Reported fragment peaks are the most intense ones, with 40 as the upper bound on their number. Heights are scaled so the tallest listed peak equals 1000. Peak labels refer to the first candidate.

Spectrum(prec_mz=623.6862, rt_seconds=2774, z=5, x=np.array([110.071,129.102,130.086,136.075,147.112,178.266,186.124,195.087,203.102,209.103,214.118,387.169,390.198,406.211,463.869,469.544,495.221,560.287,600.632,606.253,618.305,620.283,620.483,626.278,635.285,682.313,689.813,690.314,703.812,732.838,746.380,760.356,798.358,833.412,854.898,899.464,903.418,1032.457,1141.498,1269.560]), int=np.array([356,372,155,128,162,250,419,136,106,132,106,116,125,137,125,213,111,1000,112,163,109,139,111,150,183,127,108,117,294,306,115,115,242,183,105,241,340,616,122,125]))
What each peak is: [(110.071, "Imm-H"), (129.102, "y1-H2O+"), (130.086, "y1-NH3+"), (147.112, "y1+"), (390.198, "y3+"), (469.544, "b12+++"), (495.221, "int. DEIH"), (620.283, "precursor-NH3^5"), (620.483, "precursor-NH3^5 M+1"), (626.278, "b11-H2O++"), (635.285, "b11++"), (682.313, "y12++"), (703.812, "b12++"), (732.838, "y13++"), (746.380, "y6+"), (760.356, "b13++"), (798.358, "y14++"), (833.412, "y7+"), (854.898, "y15++"), (1141.498, "b20++"), (1269.560, "b11+")]
Suggested sequence: KTEDEIHEDTAHLMTTSNNNSNNKNEK
ID confidence: 90%
Formula: C124H200N40O52S | Calculated monoisotopic mass: 3113.3956 Da | Bonds covered: 9 of 26 | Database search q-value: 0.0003 | Species: Saccharomyces cerevisiae | Residues the ladder does not order: K1-A11, T16-N20, N22-K24, N25-E26

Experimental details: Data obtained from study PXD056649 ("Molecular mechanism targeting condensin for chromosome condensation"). The sample was sourced from Saccharomyces cerevisiae. Sample details: material: recombinant full-length Sgo1 with condensin holo-complex; treatment: BS3 crosslinking; extract: gel band, GluC then trypsin digest. Digested with trypsin. The mass spectrometer was Orbitrap Fusion Lumos.